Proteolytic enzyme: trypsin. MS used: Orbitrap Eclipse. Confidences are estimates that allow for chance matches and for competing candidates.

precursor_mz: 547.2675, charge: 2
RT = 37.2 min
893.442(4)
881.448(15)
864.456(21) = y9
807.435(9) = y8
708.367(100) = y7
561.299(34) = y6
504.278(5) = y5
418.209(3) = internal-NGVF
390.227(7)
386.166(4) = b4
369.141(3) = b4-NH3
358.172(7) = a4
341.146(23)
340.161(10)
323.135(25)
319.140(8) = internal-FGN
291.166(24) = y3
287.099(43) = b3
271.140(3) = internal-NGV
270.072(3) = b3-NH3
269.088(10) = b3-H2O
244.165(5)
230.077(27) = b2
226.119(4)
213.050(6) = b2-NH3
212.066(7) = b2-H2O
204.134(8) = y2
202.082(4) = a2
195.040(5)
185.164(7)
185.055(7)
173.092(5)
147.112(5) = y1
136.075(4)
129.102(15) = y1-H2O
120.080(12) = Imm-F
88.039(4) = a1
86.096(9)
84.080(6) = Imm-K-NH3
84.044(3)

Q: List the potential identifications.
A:
* DNGVFGNVSGK (confidence 99%)

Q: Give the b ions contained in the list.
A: b2, b3 and b4.

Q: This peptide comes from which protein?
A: Uncharacterized protein (KIW84_040967, A0A9D4XBI3, Pisum sativum), residues 108 to 118.